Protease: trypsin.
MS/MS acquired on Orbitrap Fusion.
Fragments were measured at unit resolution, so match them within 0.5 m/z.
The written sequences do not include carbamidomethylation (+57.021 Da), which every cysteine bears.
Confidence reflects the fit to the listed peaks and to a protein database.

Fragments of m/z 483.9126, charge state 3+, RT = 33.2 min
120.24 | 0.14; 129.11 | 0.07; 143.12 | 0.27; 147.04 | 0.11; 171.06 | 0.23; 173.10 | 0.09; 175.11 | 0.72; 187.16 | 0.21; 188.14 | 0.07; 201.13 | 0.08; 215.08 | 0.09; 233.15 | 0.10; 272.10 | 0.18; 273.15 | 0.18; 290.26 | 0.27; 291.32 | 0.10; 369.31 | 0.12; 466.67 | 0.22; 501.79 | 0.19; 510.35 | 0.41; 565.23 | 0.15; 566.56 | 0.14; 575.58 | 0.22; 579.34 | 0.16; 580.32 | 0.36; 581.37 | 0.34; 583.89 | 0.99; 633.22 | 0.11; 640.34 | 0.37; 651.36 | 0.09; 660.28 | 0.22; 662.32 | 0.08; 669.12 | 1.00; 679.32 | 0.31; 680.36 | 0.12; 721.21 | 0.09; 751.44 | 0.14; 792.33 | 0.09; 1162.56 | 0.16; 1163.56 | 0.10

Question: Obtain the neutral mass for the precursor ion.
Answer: 1448.716 Da, found by subtracting 1.00728 from the m/z and multiplying the difference by 3.

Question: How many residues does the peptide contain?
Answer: Residue count: 12.

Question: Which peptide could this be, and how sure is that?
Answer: LGLFSGHYREDR
Confidence: 99%
Next best: none found

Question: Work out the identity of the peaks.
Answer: 175.11 y1 | 290.26 y2 | 466.67 y7²⁺ | 510.35 y8²⁺ | 583.89 y9²⁺ | 640.34 y10²⁺ | 669.12 y11²⁺ | 171.06 b2 | 272.10 y2-H2O | 273.15 y2-NH3 | 201.13 y3-H2O²⁺ | 143.12 a2 | 120.24 imm F

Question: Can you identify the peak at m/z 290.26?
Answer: The ion at m/z 290.26 is y2, corresponding to the last 2 residues (DR), charge 1+.

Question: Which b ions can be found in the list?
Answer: b2.

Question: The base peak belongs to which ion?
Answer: m/z 669.12 is y11²⁺: the last 11 residues (GLFSGHYREDR), charge 2+.